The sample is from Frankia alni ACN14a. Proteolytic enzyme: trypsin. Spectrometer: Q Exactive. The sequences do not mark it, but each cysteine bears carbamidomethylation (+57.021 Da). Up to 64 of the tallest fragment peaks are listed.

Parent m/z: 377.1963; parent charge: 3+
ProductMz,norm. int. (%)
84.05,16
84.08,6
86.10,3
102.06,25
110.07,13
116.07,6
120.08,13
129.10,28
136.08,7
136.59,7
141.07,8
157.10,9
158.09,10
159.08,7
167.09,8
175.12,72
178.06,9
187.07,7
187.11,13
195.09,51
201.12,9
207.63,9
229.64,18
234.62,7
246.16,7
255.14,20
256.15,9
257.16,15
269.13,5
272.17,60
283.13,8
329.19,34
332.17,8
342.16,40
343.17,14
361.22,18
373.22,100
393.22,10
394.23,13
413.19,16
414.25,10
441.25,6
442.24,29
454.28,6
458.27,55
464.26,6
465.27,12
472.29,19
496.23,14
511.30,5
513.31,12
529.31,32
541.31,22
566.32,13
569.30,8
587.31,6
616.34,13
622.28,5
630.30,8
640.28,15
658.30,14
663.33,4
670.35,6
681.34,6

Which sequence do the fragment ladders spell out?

Precursor: m/z 377.1963; charge: 3+; neutral mass: 1128.567 Da.

From a start of water plus a proton (19.018), the y ions read from the C-terminal end:
y1 175.12: +156.10 = R
y2 272.17: +97.05 = P
y3 373.22: +101.05 = T
y4 472.29: +99.07 = V
y5 529.31: +57.02 = G
y6 616.34: +87.03 = S
MH+ exceeds the last y ion by 513.23, corresponding to an unresolved gap

Stepping through the b ions from the N-terminus, beginning from a proton (1.007):
b2 195.09: +194.08 = possibly G + H
b3 342.16: +147.07 = F
b4 413.19: +71.03 = A
b(n) 658.30: +245.11 = an unresolved gap

Given the precursor mass, the b ion at 413.19 and the y ion at 616.34 break bonds that are 101.05 apart: T

These steps get as far as [194.08 Da]FATSGVTPR, leaving the gaps open.

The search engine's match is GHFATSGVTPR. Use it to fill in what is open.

Gap 194.08 -> GH (194.080)
The whole peptide comes to 1128.568 Da, against 1128.567 measured.

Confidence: confident
Assigned peaks: 110.07: H immonium, 120.08: F immonium, 129.10: int. GV-CO, 136.59: y2 2+, 157.10: int. GV, 158.09: y1-NH3, 167.09: a2, 175.12: y1, 187.11: y3 2+, 195.09: b2, 201.12: int. VT, 255.14: y2-NH3, 256.15: y5-H2O 2+, 272.17: y2, 342.16: b3, 373.22: y3, 413.19: b4, 454.28: y4-H2O, 472.29: y4, 496.23: b5-H2O, 511.30: y5-H2O, 529.31: y5, 616.34: y6, 630.30: a7, 640.28: b7-H2O, 658.30: b7